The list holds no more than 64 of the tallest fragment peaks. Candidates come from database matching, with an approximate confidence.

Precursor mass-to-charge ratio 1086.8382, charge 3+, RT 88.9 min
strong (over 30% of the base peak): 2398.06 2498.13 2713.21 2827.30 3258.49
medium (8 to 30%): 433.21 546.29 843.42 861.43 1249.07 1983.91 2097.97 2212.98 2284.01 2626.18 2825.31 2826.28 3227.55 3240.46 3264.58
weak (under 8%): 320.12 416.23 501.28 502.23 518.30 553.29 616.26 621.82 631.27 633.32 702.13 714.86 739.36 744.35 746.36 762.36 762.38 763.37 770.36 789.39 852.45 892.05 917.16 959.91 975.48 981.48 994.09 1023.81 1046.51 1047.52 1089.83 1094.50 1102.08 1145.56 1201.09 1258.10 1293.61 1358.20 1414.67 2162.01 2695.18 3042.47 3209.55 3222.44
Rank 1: GDFLISEVNADNPGSAEDGEFIELWHPSGR [99%]
Modified residues: none
Formula: C143H208N38O50
Calculated mass: 3257.4901 Da
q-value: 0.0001
Neutral mass: 3257.493 Da
Order not fixed by the main ion series: G1-F3, P13-I22, P27-R30
Ions assigned:
prec 3258.49
y25 2713.21
y22 2398.06
y18 1983.91
b5 546.29
y24 2626.18
b4 433.21
y21 2284.01
b8 861.43
y23++ 1249.07
y20 2212.98
y19 2097.97
y26 2826.28
b8-H2O 843.42
b3 320.12
y7 852.45
y4 416.23
y25-H2O 2695.18
b7-H2O 744.35
y8 981.48
b6 633.32
b9 975.48
y5 553.29
b7 762.36
y6 739.36
b10 isotope 1047.52
b10 1046.51

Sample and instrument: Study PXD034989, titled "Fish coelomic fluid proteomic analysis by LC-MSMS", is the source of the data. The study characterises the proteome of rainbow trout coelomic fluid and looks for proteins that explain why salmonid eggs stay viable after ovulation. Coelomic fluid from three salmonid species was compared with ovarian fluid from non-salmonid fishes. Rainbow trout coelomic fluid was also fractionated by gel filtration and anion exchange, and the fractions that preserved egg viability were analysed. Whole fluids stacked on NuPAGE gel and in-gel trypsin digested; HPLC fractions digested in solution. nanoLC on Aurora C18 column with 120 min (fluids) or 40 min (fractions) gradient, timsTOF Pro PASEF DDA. Enzymatic digestion was performed using trypsin. MS/MS acquired on timsTOF Pro.